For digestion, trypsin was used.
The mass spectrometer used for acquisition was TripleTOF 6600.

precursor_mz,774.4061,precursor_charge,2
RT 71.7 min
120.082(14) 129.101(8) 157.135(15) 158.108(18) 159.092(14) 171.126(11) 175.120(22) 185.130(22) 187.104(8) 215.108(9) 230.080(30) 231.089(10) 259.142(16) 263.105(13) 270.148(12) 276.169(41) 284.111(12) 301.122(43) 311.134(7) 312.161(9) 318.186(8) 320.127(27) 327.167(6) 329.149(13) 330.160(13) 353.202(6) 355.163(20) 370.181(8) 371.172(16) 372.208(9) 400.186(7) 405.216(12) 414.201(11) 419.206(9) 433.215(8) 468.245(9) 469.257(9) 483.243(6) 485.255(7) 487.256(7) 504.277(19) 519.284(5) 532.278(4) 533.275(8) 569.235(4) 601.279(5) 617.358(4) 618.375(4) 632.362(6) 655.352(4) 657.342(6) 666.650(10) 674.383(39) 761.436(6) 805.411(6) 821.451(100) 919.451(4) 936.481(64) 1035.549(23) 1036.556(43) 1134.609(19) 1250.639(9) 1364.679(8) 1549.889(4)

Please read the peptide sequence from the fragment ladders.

Taking the precursor at m/z 774.4061 with its charge of 2+, we get a neutral mass of 1546.798 Da.

Reading the y ions from the C-terminus, with water plus a proton (19.018) as the start:
y1 175.120: +156.102 = R
y2 276.169: +101.049 = T
y3 405.216: +129.047 = E
y4 504.277: +99.061 = V
y5 617.358: +113.081 = L/I
y6 674.383: +57.025 = G
y7 821.451: +147.068 = F
y8 936.481: +115.030 = D
y9 1035.549: +99.068 = V
y10 1134.609: +99.060 = V
The last y ion falls 413.20 short of MH+, which corresponds to an unread stretch

b ions: N-terminus first, starting mass one proton (1.007):
b2 185.130: +184.123 = a mass that would fit A + L/I
b4 414.201: +229.071 = a mass that would fit D + N

That gives [184.123][229.071]VVDFGLVETR; these steps do not settle the rest. I and L are not distinguished.

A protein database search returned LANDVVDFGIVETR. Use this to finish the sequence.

184.123: LA, 184.121 by calculation
229.071: ND, 229.070 by calculation
Peptide mass: 1546.799 Da (calculated).

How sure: near certain
Identified fragments: 120.082 [imm F], 157.135 [a2], 175.120 [y1], 185.130 [b2], 259.142 [y2-NH3], 263.105 [DF internal], 276.169 [y2], 320.127 [DFG internal], 329.149 [NDV internal], 400.186 [ANDV internal], 405.216 [y3], 414.201 [b4], 487.256 [y4-NH3], 504.277 [y4], 617.358 [y5], 674.383 [y6], 821.451 [y7], 919.451 [y8-NH3], 936.481 [y8], 1035.549 [y9], 1134.609 [y10]